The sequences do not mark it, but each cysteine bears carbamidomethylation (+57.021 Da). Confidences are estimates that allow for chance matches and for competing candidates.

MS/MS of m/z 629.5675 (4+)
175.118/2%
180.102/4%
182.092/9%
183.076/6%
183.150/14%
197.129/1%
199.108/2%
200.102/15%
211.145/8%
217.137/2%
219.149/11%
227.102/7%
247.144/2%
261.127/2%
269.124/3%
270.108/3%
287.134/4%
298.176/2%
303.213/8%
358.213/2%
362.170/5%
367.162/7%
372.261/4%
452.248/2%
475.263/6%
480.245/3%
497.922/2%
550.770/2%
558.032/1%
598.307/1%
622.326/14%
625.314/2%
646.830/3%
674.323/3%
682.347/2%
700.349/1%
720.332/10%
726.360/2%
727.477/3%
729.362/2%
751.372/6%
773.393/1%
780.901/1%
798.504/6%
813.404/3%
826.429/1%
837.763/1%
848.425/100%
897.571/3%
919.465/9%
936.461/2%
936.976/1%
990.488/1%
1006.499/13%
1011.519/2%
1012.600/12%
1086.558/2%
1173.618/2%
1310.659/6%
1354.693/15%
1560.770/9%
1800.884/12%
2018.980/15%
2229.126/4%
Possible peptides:
  QASPLFAPFRDAAHSAPEFGDRK (0.99)
Modifications: none
Molecular formula: C113H167N33O33
Precursor mass error: +0.2 ppm
Share of listed intensity explained: 71%
Cleavages seen: 12 of 22
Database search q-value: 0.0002
Protein match: Delta-aminolevulinic acid dehydratase (hemB21, A0A060HM47)
Protein's organism: Nitrososphaera viennensis
Neutral mass: 2514.241 Da
Stretches of unproven order: Q1-A2, P4-L5, P8-H14, G20-D21, R22-K23
Ions assigned: 182.092 = b2-H2O+ | 183.076 = b2-NH3+ | 183.150 = int PL-CO | 199.108 = int PE-CO | 200.102 = b2+ | 211.145 = int PL | 227.102 = int PE | 269.124 = b3-H2O+ | 270.108 = b3-NH3+ | 287.134 = b3+ | 298.176 = int SPL | 303.213 = y2+ | 358.213 = int PLF | 367.162 = b4-NH3+ | 475.263 = y4+ | 480.245 = b5-NH3+ | 558.032 = y20++++ | 622.326 = y5+ | 625.314 = p-NH3++++ | 751.372 = y6+ | 848.425 = y7+ | 919.465 = y8+ | 936.461 = y17++ | 1006.499 = y9+ | 1354.693 = b13-H2O+ | 1800.884 = y16+ | 2018.980 = y18+ | 2229.126 = y20+

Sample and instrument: Organism of origin: Nitrososphaera viennensis EN76. The study examines how the soil ammonia-oxidizing archaeon Nitrososphaera viennensis responds to copper limitation induced by the chelator TETA. Transcriptomics compared copper-limited and copper-replete cultures. Proteomics covered only two copper-limited cultures harvested on day 13, with no control proteomes. Experimental condition: strain: EN76; material: cells; treatment: copper limitation (TETA chelator); time: 13 days; extract: TRIzol protein extract. The digesting enzyme was trypsin. Data were collected on Q Exactive Plus. Note that fragments of known charge are reported as if singly charged.